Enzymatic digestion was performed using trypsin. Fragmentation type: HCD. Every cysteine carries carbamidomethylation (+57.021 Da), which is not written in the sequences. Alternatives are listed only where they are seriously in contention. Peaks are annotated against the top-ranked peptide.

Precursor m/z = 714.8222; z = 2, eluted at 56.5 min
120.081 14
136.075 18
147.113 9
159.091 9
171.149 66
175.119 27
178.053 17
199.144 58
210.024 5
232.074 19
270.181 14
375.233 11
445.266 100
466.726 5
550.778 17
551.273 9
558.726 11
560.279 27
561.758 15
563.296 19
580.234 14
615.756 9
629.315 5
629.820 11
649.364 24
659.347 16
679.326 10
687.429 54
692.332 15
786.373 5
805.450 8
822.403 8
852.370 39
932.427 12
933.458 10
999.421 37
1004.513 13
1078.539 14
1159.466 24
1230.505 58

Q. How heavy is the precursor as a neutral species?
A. It is 1427.630 Da, since (m/z − 1.00728) × 2 gives that value.

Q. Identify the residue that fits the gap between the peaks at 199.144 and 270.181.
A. Gap 71.037: alanine (A), residue mass 71.037.

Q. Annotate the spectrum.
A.
m/z 175.119: y1+ +R
m/z 375.233: y3+ +TV
m/z 563.296: y5+ +GM
m/z 692.332: y6+ +E
m/z 852.370: y7+ +C
m/z 1159.466: y9+ +CF
m/z 580.234: y9++
m/z 1230.505: y10+ +A
m/z 615.756: y10++
m/z 199.144: b2+ +VV
m/z 270.181: b3+ +A
m/z 171.149: a2+
m/z 232.074: AC internal
m/z 120.081: Imm-F

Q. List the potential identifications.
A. {"VVACFCEGMTVR": 0.99}

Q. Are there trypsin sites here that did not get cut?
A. No site was missed.

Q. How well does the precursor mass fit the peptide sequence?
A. The calculated value is m/z 714.8253, and the resulting error is -4.3 ppm.

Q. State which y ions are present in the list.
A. y1, y3, y5, y6, y7, y9 and y10.